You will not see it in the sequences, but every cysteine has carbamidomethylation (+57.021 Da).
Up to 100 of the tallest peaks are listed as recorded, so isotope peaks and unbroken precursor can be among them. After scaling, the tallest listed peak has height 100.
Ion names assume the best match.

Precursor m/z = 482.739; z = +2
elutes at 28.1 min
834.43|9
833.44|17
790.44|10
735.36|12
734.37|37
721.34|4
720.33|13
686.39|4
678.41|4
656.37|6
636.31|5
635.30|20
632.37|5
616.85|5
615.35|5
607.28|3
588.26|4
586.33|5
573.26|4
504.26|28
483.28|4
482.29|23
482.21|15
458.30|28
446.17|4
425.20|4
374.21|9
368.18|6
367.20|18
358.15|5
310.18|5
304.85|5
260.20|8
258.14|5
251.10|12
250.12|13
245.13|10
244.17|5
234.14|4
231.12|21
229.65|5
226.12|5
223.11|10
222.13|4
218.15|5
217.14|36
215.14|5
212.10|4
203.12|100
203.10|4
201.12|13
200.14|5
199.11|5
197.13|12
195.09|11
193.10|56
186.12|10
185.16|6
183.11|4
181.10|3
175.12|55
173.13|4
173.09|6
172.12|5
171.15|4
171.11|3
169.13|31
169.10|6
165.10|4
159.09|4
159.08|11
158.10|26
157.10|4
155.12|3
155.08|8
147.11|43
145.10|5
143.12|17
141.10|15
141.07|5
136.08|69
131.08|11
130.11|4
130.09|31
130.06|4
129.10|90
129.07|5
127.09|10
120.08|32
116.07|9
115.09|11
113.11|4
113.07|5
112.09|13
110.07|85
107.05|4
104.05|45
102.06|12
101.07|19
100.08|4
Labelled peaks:
104.05,imm. M
110.07,imm. H
129.10,y1-H2O
130.09,y1-NH3
130.11,y1-H2O 13C
136.08,imm. Y
147.11,y1
203.12,a2
231.12,b2
310.18,y2
358.15,HGY internal
367.20,y3
368.18,VMH internal
425.20,VMHG internal
504.26,y4
635.30,y5
636.31,y5 13C
734.37,y6
833.44,y7
Interpretation: MVVMHGYK [probable]
PTMs: none
Cleavages seen: 7 of 7
Source protein: Cytochrome P450 2E1 (CYP2E1, P05181)
Location: 77-84
Precursor neutral mass: 963.463 Da

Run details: Organism: Homo sapiens. The sample: material: liver tissue; method: LC-MS/MS, Q Exactive HF. The protein sample was treated with trypsin for digestion. Spectra were acquired by HCD fragmentation.